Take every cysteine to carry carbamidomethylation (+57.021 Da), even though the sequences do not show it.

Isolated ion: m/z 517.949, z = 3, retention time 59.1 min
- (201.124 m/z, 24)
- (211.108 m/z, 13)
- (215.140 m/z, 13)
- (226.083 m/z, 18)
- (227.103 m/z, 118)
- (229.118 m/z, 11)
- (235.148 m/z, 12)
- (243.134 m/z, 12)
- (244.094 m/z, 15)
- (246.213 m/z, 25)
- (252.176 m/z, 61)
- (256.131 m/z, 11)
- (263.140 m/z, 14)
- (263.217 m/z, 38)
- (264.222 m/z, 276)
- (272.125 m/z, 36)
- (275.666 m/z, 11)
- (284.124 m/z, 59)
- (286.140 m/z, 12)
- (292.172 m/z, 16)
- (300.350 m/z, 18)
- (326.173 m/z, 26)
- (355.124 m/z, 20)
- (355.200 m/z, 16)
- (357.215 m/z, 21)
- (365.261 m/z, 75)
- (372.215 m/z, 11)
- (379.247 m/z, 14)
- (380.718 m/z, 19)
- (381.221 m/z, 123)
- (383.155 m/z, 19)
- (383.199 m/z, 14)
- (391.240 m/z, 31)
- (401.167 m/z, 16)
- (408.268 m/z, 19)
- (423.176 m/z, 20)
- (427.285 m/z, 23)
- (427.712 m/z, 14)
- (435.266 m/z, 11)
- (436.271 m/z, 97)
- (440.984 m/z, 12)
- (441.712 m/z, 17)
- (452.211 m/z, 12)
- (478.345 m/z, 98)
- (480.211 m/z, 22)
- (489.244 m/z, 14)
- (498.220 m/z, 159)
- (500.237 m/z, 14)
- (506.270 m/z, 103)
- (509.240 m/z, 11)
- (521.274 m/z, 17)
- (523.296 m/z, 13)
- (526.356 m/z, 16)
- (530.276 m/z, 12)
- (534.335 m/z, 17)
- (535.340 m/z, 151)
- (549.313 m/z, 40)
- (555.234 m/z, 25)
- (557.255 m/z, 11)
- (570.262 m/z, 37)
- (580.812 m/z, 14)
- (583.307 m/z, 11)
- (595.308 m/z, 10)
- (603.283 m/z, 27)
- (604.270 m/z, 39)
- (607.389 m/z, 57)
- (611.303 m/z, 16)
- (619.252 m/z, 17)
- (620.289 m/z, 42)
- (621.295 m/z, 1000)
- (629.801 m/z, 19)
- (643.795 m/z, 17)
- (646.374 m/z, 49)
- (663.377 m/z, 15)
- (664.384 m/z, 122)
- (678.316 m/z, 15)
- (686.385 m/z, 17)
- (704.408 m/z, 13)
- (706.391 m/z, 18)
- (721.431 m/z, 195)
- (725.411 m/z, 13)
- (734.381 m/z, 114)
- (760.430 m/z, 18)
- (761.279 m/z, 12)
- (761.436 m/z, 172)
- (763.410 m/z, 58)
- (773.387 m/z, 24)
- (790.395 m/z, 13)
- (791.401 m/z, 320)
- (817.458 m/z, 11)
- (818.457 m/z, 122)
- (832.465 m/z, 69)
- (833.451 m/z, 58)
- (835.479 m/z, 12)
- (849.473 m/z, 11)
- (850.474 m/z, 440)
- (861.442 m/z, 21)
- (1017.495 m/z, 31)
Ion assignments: b5 621.295, b7 791.401, y2 264.222, y7 761.436, internal PEVGD 498.220, y5 535.340, y7²⁺ 381.221, y6 664.384, y8 818.457, internal PE 227.103, b6 734.381, b4 506.270, y4 436.271, internal GPE 284.124, a7 763.410, y6-H2O 646.374, b5-NH3 604.270, internal VGD 272.125, b3 391.240, b9 1017.495, b5-H2O 603.283, internal PEV 326.173, y2-H2O 246.213, b7-H2O 773.387, internal EV-CO 201.124, b2 292.172, internal PEVGDI 611.303, internal DDLG 401.167, y3 379.247, b4-NH3 489.244, internal EV-H2O 211.108, internal DLG 286.140, y7-H2O²⁺ 372.215, internal EV 229.118
Proposed sequence: R(+6)EVDDLGPEVGDIK(+4) (99%)
Mods: a heavy SILAC label on R1 and a SILAC label on K14 | Elemental formula: C59[13C]6H104[2H]4N18O25 | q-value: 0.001 | Precursor neutral mass: 1550.825 Da | Order not fixed by the main ion series: R1-E2, I13-K14

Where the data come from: The sample was taken from Homo sapiens. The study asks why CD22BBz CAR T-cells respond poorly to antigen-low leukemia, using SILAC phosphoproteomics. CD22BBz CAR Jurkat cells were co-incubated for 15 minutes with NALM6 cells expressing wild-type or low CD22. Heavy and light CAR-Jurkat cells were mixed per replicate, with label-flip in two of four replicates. Protease for the digest: trypsin. These are HCD spectra acquired on Q Exactive HF-X.